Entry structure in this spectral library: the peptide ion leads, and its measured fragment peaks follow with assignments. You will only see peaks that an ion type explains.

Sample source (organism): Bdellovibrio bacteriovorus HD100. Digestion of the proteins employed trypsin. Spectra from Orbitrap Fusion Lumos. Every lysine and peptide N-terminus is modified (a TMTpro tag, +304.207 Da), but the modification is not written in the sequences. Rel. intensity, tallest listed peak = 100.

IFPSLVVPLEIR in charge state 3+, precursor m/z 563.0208
120.081 14 immonium F
175.118 8 y1+
183.149 9 int(PL-CO)
211.143 5 int(PL)
288.202 17 y2+
305.215 8 intact tag
314.194 16 y5++
340.187 10 int(PLE)
390.304 6 a1+
417.245 8 y3+
418.297 34 b1+
530.329 17 y4+
565.366 51 b2+
610.353 9 y5-NH3+
627.381 100 y5+
709.429 5 y6-NH3+
726.452 32 y6+
731.438 35 b4-H2O+
749.450 36 b4+
825.515 17 y7+
834.538 12 a5+
844.524 7 b5-H2O+
862.532 31 b5+
961.607 8 b6+
Probability: 0.99